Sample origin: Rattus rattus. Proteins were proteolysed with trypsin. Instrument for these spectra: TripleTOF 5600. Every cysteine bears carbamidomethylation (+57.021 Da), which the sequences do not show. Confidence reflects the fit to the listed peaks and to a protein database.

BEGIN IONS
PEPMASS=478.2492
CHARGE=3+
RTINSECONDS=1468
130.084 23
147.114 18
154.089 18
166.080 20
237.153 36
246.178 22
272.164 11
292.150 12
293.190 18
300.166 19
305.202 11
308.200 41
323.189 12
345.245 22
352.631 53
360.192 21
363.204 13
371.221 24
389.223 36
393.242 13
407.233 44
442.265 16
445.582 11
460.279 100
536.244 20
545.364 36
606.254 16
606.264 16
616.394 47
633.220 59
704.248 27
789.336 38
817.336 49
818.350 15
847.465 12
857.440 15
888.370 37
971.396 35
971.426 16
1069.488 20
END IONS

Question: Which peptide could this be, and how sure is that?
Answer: HRS[Phospho]GDALATVVVK
Reliability: 99%

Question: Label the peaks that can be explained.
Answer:
- y1+, 147.11
- y2+, 246.18
- y3+, 345.25
- y5+, 545.36
- y6+, 616.39
- b5+, 633.22
- b6+, 704.25
- b6++, 352.63
- b7+, 817.34
- b8+, 888.37
- y1-NH3+, 130.08
- b6-H3PO4+, 606.26
- b9-H2O+, 971.40
- b10-NH3++, 536.24
- a7+, 789.34
- p-H3PO4+++, 445.58

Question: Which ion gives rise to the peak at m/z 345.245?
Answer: The m/z 345.245 peak is y3+, meaning the last 3 residues (VVK), charge 1+.